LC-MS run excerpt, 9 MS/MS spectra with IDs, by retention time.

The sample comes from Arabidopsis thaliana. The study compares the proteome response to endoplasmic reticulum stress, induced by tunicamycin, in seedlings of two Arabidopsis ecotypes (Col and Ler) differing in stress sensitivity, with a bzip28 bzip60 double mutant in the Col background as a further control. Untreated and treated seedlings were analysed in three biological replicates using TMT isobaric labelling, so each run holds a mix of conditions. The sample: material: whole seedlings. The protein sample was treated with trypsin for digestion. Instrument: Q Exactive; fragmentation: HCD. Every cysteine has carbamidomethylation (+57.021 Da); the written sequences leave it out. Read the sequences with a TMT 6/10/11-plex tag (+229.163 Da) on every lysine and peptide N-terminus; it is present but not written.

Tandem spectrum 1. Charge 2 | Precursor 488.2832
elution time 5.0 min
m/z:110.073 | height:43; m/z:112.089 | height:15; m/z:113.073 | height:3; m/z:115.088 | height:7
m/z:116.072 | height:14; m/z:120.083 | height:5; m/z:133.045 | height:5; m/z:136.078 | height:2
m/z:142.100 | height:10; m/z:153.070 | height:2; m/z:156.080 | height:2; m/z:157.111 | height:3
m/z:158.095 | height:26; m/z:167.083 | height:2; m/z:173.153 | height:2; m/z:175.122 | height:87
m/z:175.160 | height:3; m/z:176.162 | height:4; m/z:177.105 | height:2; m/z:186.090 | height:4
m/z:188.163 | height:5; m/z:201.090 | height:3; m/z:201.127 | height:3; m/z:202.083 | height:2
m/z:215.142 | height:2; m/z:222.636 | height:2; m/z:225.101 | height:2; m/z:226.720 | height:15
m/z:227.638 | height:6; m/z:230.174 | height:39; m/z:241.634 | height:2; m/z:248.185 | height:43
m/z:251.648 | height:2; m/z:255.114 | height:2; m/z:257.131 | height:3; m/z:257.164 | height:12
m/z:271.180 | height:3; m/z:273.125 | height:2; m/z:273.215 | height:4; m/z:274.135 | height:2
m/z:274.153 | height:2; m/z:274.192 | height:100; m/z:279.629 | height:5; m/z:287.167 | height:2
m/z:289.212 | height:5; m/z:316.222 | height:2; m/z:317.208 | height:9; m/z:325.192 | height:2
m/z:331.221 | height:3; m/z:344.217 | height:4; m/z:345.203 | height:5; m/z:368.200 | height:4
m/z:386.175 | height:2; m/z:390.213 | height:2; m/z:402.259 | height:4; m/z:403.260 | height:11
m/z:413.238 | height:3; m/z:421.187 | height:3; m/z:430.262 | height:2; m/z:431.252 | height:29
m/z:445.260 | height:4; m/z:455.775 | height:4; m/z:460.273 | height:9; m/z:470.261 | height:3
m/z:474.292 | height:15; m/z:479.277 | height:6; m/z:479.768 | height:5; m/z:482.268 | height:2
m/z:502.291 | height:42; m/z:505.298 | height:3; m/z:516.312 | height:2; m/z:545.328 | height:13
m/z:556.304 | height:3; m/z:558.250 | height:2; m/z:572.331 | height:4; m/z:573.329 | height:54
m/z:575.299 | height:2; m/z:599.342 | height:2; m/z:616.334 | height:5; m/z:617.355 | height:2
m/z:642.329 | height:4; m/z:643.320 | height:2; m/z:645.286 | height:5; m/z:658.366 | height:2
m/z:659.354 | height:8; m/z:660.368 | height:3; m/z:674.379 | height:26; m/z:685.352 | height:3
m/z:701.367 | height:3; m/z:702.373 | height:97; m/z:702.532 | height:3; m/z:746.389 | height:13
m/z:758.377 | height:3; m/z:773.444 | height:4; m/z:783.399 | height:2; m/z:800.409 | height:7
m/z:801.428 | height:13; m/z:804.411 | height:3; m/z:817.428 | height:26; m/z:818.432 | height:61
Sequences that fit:
1. SNAAEVR (98%)
Precursor error: +17.5 ppm
From protein: Defective in cullin neddylation protein (At3g12760, Q9LTV9)
What each peak is: y(1) = 175.122 | y(2) = 274.192 | y(6) = 659.354 | b(1) = 317.208 | b(2) = 431.252 | b(3) = 502.291 | b(4) = 573.329 | b(5) = 702.373 | y(1)-H2O = 157.111 | y(1)-NH3 = 158.095 | y(2)-NH3 = 257.164 | y(6)-NH3 = 642.329 | b(2)-H2O = 413.238 | b(4)-NH3 = 556.304 | b(5)-NH3 = 685.352 | a(1) = 289.212 | a(2) = 403.260 | a(3) = 474.292 | a(4) = 545.328 | a(5) = 674.379 | precursor-H2O^2 = 479.277 | precursor-NH3^2 = 479.768 | int. NA = 186.090 | int. AE = 201.090 | int. NAA = 257.131 | int. NAAE = 386.175 | imm(R-NH3) = 112.089 | tag ion = 230.174 | y(6) M+1 = 660.368

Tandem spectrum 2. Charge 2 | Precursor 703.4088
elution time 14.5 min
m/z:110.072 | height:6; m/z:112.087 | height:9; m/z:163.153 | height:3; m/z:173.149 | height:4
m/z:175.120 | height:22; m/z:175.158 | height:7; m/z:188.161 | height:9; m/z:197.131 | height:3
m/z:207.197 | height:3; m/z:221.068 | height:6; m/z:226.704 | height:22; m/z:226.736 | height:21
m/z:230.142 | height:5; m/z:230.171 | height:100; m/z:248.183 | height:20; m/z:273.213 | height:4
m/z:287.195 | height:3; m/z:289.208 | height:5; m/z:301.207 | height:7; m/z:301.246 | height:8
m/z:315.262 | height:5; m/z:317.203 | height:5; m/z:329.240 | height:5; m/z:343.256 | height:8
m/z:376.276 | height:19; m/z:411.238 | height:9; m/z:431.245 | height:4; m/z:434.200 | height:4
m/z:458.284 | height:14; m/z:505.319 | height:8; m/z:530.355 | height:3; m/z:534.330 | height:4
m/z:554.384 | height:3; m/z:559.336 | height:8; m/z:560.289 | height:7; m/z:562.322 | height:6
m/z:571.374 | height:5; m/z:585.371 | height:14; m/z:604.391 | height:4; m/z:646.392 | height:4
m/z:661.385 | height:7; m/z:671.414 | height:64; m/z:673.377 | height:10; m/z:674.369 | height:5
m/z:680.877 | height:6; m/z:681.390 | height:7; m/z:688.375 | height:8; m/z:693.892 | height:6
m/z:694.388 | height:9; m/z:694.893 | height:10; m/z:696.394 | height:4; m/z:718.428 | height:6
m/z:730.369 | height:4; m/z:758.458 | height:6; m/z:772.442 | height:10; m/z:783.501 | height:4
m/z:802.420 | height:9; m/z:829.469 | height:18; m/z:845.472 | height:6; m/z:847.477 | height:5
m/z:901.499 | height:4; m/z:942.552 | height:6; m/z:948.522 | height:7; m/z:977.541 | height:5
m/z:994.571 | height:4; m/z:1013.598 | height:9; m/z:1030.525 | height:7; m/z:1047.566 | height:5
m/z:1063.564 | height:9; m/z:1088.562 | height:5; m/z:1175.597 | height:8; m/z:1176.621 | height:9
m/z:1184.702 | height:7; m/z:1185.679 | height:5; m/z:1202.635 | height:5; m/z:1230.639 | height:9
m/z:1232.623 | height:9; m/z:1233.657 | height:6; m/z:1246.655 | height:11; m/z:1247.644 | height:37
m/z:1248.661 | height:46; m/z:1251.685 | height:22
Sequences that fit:
1. LDTENVEK (99%)
Precursor error: +11.7 ppm
What each peak is: y(1) = 376.276 | y(2) = 505.319 | y(3) = 604.391 | y(4) = 718.428 | y(5) = 847.477 | y(6) = 948.522 | y(7) = 1063.564 | b(1) = 343.256 | b(2) = 458.284 | b(3) = 559.336 | b(4) = 688.375 | b(5) = 802.420 | b(6) = 901.499 | b(7) = 1030.525 | y(5)-H2O = 829.469 | a(1) = 315.262 | precursor-H2O^2 = 694.388 | precursor-NH3^2 = 694.893 | tag ion = 230.171

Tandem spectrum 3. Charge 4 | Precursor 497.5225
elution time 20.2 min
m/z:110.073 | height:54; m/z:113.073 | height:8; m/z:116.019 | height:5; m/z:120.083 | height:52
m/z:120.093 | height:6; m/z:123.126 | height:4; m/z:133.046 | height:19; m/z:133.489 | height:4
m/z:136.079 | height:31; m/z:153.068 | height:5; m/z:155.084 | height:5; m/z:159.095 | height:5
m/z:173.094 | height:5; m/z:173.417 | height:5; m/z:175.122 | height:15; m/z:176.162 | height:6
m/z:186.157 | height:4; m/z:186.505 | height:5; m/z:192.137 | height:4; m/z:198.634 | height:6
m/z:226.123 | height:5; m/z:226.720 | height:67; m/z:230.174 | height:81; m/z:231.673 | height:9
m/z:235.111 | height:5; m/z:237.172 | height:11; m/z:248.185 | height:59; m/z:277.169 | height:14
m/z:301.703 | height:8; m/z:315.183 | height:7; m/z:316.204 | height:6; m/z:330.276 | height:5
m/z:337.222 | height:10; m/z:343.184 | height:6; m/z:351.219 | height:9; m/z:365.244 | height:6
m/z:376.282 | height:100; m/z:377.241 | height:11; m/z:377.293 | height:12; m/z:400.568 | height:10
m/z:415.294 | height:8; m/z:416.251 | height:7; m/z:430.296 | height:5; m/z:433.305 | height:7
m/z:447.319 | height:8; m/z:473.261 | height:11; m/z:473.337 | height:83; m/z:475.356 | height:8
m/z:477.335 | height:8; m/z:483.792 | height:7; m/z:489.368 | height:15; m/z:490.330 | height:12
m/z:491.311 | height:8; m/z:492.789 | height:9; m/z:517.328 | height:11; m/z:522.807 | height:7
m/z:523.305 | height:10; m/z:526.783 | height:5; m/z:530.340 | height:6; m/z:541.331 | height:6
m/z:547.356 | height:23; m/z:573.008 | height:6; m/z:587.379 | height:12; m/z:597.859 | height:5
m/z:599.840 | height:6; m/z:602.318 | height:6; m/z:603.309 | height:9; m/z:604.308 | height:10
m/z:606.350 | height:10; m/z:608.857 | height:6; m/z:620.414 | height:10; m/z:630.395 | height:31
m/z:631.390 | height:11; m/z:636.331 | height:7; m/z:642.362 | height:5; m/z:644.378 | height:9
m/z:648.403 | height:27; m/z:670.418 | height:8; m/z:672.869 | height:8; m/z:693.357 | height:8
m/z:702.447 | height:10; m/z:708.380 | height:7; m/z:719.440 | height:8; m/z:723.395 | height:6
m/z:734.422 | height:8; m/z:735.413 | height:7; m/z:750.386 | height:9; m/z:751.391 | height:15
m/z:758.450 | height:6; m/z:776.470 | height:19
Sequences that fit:
1. FIGTAGAASTM[+15.9949]M[+15.9949]NPK (99%)
Precursor error: +14.5 ppm
What each peak is: y(1) = 376.282 | y(2) = 473.337 | y(2)^2 = 237.172 | y(3) = 587.379 | y(4) = 734.422 | b(1) = 377.241 | b(2) = 490.330 | b(3) = 547.356 | b(4) = 648.403 | b(5) = 719.440 | b(6) = 776.470 | y(4)-CH4SO = 670.418 | b(4)-H2O = 630.395 | b(6)-H2O = 758.450 | a(4) = 620.414 | imm(F) = 120.083 | tag ion = 230.174 | b(4)-H2O M+1 = 631.390

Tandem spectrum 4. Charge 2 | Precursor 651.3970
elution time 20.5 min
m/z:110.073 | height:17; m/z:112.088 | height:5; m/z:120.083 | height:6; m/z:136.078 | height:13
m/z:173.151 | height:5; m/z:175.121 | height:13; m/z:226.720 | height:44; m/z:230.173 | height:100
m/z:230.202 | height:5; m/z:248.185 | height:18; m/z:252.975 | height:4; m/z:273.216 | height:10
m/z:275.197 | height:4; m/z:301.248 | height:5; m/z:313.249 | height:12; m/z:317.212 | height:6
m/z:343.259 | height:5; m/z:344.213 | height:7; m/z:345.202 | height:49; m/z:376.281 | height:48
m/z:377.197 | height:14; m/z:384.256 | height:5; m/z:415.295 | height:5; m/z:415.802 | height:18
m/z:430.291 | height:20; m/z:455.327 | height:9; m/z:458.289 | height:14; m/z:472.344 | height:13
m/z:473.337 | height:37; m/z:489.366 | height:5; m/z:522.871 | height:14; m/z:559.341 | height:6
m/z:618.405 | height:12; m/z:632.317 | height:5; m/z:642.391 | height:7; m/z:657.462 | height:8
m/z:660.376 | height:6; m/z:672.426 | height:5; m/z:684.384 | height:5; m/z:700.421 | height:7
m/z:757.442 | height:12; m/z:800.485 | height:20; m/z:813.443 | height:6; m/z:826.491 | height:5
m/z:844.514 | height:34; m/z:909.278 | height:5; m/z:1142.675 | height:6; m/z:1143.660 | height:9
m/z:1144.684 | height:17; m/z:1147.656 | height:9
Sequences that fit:
1. DIPEEIK (99%)
Precursor error: +11.5 ppm
What each peak is: y(1) = 376.281 | y(2) = 489.366 | y(3) = 618.405 | y(5) = 844.514 | b(1) = 345.202 | b(2) = 458.289 | b(4) = 684.384 | b(5) = 813.443 | y(2)-NH3 = 472.344 | y(5)-H2O = 826.491 | a(1) = 317.212 | a(2) = 430.291 | precursor-H2O^2 = 642.391 | tag ion = 230.173

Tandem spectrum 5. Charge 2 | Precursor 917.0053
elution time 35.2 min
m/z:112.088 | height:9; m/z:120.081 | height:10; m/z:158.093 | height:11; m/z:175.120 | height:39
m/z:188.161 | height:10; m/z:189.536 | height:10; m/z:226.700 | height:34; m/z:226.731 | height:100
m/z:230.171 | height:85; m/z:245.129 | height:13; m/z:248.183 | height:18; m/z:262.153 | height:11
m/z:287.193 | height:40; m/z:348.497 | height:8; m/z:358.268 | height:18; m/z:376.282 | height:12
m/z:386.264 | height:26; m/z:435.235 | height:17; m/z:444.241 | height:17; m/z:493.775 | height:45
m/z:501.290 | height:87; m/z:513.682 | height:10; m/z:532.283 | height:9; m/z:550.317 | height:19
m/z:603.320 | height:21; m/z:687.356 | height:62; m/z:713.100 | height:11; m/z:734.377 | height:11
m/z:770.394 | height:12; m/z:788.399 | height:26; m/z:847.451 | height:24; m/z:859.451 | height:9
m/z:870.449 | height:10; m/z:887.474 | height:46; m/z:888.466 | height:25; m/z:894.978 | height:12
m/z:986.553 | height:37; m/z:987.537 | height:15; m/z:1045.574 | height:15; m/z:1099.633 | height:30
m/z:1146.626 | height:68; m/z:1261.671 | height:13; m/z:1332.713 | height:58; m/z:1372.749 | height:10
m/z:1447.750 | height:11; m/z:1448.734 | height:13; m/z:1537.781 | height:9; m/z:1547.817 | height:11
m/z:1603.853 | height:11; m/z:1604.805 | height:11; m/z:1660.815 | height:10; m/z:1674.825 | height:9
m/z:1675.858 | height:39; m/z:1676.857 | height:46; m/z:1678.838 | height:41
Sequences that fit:
1. GVDADTVVLMAAQASR (99%)
Precursor error: +16.1 ppm
From protein: ATPase 11, plasma membrane-type (AHA11, Q9LV11)
What each peak is: y(1) = 175.120 | y(2) = 262.153 | y(5) = 532.283 | y(6) = 603.320 | y(7) = 734.377 | y(8) = 847.451 | y(10) = 1045.574 | y(11) = 1146.626 | y(12) = 1261.671 | y(13) = 1332.713 | y(14) = 1447.750 | b(1) = 287.193 | b(2) = 386.264 | b(3) = 501.290 | b(5) = 687.356 | b(6) = 788.399 | b(7) = 887.474 | b(8) = 986.553 | b(9) = 1099.633 | b(12) = 1372.749 | y(1)-NH3 = 158.093 | y(2)-NH3 = 245.129 | b(6)-H2O = 770.394 | a(2) = 358.268 | imm(R-NH3) = 112.088 | tag ion = 230.171 | b(7) M+1 = 888.466 | y(14) M+1 = 1448.734

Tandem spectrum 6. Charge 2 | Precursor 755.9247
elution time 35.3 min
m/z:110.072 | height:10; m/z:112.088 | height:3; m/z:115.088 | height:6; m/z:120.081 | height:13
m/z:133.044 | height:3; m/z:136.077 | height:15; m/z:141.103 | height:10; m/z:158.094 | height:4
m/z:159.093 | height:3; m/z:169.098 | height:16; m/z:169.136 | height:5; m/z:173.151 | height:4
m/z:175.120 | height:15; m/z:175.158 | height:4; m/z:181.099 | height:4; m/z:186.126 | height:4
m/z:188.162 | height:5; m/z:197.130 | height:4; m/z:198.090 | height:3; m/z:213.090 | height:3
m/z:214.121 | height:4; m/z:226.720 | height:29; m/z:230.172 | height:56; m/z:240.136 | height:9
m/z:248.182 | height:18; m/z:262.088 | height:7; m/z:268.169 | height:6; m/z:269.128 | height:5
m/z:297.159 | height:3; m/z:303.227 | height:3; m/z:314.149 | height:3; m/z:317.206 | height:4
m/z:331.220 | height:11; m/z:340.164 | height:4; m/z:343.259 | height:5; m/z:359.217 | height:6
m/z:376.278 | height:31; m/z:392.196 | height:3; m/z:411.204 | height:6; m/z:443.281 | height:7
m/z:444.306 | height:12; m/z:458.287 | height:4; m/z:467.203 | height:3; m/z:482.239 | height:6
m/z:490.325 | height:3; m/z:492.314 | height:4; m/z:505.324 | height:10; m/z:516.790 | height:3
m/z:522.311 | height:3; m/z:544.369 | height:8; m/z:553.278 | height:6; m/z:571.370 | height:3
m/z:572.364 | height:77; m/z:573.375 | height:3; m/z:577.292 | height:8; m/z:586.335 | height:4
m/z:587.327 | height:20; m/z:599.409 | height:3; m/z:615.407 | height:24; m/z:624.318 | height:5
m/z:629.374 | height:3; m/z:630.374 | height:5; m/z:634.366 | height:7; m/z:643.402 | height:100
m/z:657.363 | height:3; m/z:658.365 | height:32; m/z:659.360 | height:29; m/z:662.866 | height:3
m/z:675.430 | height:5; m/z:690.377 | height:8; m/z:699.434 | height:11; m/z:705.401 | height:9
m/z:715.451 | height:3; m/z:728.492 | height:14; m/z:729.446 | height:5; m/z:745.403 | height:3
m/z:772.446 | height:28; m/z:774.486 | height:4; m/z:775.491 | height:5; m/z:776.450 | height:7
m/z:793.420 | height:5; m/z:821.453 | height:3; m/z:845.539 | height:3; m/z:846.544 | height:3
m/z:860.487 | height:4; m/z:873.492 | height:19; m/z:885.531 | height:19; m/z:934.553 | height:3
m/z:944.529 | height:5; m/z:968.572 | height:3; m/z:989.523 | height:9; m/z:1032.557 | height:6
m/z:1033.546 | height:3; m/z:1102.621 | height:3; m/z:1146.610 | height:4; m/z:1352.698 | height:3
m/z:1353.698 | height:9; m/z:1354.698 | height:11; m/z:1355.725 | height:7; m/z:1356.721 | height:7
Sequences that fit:
1. SMELLGEIYAR (90%)
Precursor error: +18.8 ppm
What each peak is: y(1) = 175.120 | y(4) = 522.311 | y(7) = 821.453 | y(8) = 934.553 | b(1) = 317.206 | b(3) = 577.292 | b(4) = 690.377 | b(6) = 860.487 | b(7) = 989.523 | b(8) = 1102.621 | y(1)-NH3 = 158.094 | y(3)-NH3 = 392.196 | imm(R-NH3) = 112.088 | imm(Y) = 136.077 | tag ion = 230.172
Probable second peptide in the scan: NVTDLIM[+15.9949]NVGAGGGGGAPVAAAAPAAGGGAAAAPAAEEK [z=5] - y(1) = 376.278 | b(2) = 443.281 | y(2) = 505.324 | y(3) = 634.366 | b(4) = 659.360 | y(4) = 705.401 | b(5) = 772.446 | y(5) = 776.450 | y(6) = 873.492 | b(6) = 885.531 | y(7) = 944.529 | b(8) = 1146.610

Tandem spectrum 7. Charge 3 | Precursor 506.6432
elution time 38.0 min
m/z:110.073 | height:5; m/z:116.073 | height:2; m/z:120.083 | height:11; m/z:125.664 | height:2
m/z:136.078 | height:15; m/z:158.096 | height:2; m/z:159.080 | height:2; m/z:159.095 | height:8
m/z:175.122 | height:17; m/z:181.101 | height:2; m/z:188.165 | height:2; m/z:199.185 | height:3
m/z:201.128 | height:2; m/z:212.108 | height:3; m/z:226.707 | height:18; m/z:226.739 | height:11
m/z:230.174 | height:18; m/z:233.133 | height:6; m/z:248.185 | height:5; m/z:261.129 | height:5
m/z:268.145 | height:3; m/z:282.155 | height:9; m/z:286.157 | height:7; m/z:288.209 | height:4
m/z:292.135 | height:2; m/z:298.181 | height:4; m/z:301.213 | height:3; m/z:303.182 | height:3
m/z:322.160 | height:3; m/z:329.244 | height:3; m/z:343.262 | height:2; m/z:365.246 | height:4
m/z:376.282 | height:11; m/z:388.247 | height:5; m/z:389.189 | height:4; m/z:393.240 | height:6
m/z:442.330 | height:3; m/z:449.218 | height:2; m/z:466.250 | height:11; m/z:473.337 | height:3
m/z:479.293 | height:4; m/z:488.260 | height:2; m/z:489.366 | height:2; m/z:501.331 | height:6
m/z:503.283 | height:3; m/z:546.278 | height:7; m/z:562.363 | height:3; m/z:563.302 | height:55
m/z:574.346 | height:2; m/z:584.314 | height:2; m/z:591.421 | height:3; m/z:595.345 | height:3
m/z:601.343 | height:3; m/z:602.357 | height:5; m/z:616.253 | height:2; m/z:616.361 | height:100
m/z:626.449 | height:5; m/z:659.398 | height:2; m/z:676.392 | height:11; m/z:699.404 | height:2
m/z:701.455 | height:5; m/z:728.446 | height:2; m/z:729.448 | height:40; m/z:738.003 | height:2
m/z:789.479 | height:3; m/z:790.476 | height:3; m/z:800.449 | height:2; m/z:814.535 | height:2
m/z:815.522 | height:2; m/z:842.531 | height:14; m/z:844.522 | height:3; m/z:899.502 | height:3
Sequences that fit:
1. ASLDILLPYQR (99%)
Precursor error: +17.2 ppm
What each peak is: y(1) = 175.122 | y(2) = 303.182 | y(3) = 466.250 | y(4) = 563.302 | y(4)^2 = 282.155 | y(5) = 676.392 | y(6) = 789.479 | b(1) = 301.213 | b(2) = 388.247 | b(3) = 501.331 | b(4) = 616.361 | b(5) = 729.448 | b(6) = 842.531 | y(1)-NH3 = 158.096 | y(2)-NH3 = 286.157 | y(3)-NH3 = 449.218 | y(4)-NH3 = 546.278 | a(3) = 473.337 | a(5) = 701.455 | a(6) = 814.535 | int. SL = 201.128 | int. PY-CO = 233.133 | int. PY = 261.129 | int. YQ = 292.135 | int. PYQ = 389.189 | imm(Y) = 136.078 | tag ion = 230.174

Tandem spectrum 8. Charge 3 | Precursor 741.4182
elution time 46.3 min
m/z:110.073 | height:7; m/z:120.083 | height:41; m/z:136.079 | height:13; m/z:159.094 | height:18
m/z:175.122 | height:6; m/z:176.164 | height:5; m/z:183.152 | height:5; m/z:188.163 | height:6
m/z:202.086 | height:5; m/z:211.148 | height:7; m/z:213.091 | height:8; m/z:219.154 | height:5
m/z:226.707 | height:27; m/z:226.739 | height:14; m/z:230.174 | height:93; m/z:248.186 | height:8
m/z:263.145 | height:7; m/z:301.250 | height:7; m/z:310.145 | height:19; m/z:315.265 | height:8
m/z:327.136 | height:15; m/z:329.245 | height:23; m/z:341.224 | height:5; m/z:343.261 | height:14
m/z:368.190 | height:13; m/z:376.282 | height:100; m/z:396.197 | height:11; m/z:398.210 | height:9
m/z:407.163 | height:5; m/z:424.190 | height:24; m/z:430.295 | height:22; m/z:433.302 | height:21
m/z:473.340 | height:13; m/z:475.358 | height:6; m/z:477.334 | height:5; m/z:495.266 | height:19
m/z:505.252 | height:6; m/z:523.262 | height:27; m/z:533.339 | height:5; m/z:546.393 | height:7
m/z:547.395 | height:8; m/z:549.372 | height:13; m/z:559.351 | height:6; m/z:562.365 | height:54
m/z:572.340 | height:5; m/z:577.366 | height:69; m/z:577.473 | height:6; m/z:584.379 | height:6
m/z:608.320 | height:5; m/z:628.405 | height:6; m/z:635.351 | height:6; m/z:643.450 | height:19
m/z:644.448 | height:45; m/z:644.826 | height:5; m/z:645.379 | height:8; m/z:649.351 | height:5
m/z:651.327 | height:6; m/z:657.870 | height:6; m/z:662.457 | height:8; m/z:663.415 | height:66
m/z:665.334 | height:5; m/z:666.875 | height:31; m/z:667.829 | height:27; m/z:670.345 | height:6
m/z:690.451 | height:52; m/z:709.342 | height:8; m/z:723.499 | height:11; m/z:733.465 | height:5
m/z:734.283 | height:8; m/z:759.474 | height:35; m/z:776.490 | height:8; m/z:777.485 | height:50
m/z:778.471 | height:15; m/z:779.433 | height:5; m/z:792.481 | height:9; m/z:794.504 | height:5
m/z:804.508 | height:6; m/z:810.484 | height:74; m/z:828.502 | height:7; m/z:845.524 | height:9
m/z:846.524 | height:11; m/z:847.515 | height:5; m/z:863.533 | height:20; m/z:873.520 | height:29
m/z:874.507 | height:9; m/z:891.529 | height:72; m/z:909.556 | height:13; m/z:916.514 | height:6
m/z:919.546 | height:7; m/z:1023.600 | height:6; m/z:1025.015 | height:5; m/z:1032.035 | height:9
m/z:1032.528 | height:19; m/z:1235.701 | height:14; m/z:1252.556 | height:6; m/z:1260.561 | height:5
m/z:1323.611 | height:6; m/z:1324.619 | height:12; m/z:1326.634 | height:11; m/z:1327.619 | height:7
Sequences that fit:
1. VTFISNPPNNVFTWK (90%)
Precursor error: +1.2 ppm
What each peak is: y(1) = 376.282 | y(2) = 562.365 | y(3) = 663.415 | y(4) = 810.484 | y(5) = 909.556 | y(6) = 1023.600 | b(1) = 329.245 | b(2) = 430.295 | b(3) = 577.366 | b(4) = 690.451 | b(5) = 777.485 | b(6) = 891.529 | y(4)-H2O = 792.481 | y(9)-NH3^2 = 657.870 | b(3)-H2O = 559.351 | b(5)-H2O = 759.474 | b(6)-H2O = 873.520 | b(6)-NH3 = 874.507 | a(1) = 301.250 | a(3) = 549.372 | a(4) = 662.457 | a(6) = 863.533 | int. SN = 202.086 | int. SNPP = 396.197 | imm(F) = 120.083 | imm(W) = 159.094 | tag ion = 230.174

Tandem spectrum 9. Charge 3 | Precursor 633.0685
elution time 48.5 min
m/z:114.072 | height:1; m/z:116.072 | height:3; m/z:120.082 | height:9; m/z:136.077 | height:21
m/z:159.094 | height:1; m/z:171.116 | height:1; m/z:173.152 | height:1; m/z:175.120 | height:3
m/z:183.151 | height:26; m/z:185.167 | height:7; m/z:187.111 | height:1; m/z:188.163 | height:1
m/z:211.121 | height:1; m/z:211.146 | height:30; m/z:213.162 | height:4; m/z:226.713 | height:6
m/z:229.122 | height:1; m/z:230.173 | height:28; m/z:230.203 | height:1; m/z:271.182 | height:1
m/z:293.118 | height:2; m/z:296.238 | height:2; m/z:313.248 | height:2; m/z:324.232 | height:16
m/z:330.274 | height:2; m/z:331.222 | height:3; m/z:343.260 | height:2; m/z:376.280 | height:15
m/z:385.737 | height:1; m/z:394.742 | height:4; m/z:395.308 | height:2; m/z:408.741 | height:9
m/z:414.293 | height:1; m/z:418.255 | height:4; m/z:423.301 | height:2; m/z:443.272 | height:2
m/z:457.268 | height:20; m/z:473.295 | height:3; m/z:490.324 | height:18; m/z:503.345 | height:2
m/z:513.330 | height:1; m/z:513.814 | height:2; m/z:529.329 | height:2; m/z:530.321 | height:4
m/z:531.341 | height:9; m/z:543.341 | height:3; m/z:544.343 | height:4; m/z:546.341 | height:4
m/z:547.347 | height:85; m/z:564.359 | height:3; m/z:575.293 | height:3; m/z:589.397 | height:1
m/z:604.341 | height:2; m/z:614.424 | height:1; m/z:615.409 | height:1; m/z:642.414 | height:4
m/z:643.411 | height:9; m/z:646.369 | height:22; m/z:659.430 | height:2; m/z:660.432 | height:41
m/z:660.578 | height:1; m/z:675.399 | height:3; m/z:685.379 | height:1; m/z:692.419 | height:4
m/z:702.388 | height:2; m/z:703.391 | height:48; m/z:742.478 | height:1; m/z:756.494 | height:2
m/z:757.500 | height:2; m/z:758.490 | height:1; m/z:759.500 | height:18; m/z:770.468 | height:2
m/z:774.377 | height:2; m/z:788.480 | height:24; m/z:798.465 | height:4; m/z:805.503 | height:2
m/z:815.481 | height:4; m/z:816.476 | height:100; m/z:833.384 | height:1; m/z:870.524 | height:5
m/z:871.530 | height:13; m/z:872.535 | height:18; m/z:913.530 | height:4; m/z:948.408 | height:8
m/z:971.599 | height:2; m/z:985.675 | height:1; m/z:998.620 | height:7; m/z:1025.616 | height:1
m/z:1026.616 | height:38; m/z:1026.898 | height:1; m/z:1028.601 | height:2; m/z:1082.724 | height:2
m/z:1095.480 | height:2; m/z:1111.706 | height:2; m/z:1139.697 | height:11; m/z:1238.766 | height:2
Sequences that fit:
1. TSLNGIPLLVLGNK (90%)
Precursor error: +1.2 ppm
What each peak is: y(1) = 376.280 | y(2) = 490.324 | y(3) = 547.347 | y(4) = 660.432 | y(5) = 759.500 | y(7) = 985.675 | y(8) = 1082.724 | b(1) = 331.222 | b(2) = 418.255 | b(3) = 531.341 | y(2)-NH3 = 473.295 | y(3)-H2O = 529.329 | y(3)-NH3 = 530.321 | y(4)-H2O = 642.414 | y(4)-NH3 = 643.411 | y(5)-NH3 = 742.478 | b(3)-H2O = 513.330 | b(5)-NH3 = 685.379 | b(6)-NH3 = 798.465 | a(3) = 503.345 | int. IPL = 324.232 | int. PLLV = 423.301 | tag ion = 230.173
Probable second peptide in the scan: SEEEEDFLQYLLR [z=3] - y(1) = 175.120 | y(4) = 564.359 | b(3) = 575.293 | y(5) = 692.419 | y(6) = 805.503 | b(5) = 833.384 | b(6) = 948.408 | b(7) = 1095.480